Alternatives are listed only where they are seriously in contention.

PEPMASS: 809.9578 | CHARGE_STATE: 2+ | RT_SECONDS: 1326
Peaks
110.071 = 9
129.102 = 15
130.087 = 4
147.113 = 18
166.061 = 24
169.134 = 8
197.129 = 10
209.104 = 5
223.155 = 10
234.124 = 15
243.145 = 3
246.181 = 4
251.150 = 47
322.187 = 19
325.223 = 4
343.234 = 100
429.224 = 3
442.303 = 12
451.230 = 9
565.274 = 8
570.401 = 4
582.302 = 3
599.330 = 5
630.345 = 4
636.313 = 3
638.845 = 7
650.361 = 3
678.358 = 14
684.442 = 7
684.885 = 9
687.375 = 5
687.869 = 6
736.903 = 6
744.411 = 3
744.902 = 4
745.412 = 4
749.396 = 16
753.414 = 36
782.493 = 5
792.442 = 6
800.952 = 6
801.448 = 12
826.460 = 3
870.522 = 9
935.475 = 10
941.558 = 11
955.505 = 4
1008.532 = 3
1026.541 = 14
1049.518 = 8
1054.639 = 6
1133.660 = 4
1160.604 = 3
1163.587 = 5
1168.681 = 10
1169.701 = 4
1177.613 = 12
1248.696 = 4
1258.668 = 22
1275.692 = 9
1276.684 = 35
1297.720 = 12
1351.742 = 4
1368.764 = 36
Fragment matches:
  147.11 y1
  246.18 y2
  343.23 y3
  442.30 y4
  570.40 y5
  684.44 y6
  870.52 y7
  941.56 y8
  1054.64 y9
  1168.68 y10
  1297.72 y11
  1368.76 y12
  684.89 y12^2
  753.41 y13^2
  251.15 b2
  322.19 b3
  451.23 b4
  565.27 b5
  678.36 b6
  749.40 b7
  935.48 b8
  1049.52 b9
  1177.61 b10
  1276.68 b11
  638.85 b11^2
  687.38 b12^2
  736.90 b13^2
  129.10 y1-H2O
  130.09 y1-NH3
  325.22 y3-H2O
  1351.74 y12-NH3
  744.41 y13-H2O^2
  744.90 y13-NH3^2
  1258.67 b11-H2O
  223.16 a2
  650.36 a6
  800.95 precursor-H2O^2
  801.45 precursor-NH3^2
  169.13 int(VP-CO)
  197.13 int(VP)
  209.10 int(HA)
  243.15 int(NK)
  429.22 int(WNK)
  110.07 immonium H
Sequences that fit:
  IHAENLAWNKVPVK [very high, 99%]
Chemical formula: C75H119N21O19
Calculated monoisotopic mass: 1617.8991 Da
Error: +1.2 ppm
Share of listed intensity explained: 82%
Cleavages seen: 13 of 13
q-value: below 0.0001
Protein match: Uncharacterized protein (Amuc_1828, B2UN35)

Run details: The specimen is from Akkermansia muciniphila ATCC BAA-835. Recorded for this sample: strain: MucT (ATCC BAA-835); material: cells; medium: basal medium; treatment: vehicle control; time: 12 h. Proteins were cut into peptides with trypsin. Mass spectrometer: Orbitrap Exploris 480. Fragmentation method: HCD.